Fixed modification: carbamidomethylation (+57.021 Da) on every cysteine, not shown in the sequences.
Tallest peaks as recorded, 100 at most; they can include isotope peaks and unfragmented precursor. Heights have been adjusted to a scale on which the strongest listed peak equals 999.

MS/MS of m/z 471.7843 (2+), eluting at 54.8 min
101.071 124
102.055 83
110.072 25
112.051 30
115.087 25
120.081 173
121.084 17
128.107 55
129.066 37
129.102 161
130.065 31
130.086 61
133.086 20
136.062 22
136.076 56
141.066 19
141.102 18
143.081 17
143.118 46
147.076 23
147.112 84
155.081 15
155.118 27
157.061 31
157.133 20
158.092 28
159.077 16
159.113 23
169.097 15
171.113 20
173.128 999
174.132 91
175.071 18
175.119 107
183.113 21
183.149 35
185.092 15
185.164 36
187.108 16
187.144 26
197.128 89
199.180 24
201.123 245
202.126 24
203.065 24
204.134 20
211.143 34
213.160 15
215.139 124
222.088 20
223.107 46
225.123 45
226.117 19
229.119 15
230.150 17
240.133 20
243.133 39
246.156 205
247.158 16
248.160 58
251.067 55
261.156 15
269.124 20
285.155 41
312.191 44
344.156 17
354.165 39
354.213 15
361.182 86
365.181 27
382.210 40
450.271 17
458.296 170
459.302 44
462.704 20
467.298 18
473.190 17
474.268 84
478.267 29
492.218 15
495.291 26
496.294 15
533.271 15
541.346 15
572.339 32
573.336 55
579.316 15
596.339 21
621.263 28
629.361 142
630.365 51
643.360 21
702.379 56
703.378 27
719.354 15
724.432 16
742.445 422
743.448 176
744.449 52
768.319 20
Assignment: TVLGNPLTK
Match probability: 0.99
Lower-ranked matches: n/a
Explained intensity: 59%
Backbone bonds with an ion: 6 of 8
From protein: Uncharacterized protein (D9Q98_000482, A0A9D4Z1L5)
Location: 145-153
Protein's organism: Chlorella vulgaris
Observed mass: 941.554 Da
Order not shown by the fragments: T1-V2, P6-L7
Ion assignments:
  129.102 y_1-H2O
  130.086 y_1-NH3
  143.118 int(LG-CO)
  147.112 y_1
  171.113 int(LG)
  173.128 a_2
  174.132 a_2 iso1
  183.113 b_2-H2O
  183.149 int(PL-CO)
  185.164 int(VL-CO)
  187.144 int(LT-CO)
  197.128 int(LT-H2O)
  201.123 b_2
  202.126 b_2 iso1
  211.143 int(PL)
  213.160 int(VL)
  215.139 int(LT)
  230.150 y_2-H2O
  248.160 y_2
  269.124 int(GNP)
  285.155 int(LGN)
  312.191 int(PLT)
  382.210 int(LGNP)
  458.296 y_4
  459.302 y_4 iso1
  572.339 y_5
  629.361 y_6
  630.365 y_6 iso1
  724.432 y_7-H2O
  742.445 y_7
  743.448 y_7 iso1
  744.449 y_7 iso2

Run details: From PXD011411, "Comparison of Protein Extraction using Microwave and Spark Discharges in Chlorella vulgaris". The sample analysed here came from Chlorella vulgaris. Experimental condition: material: whole cells; treatment: spark discharge; extract: pellet; time: directly processed. Protease: trypsin. For these measurements the instrument was Q Exactive and fragmentation was done by HCD.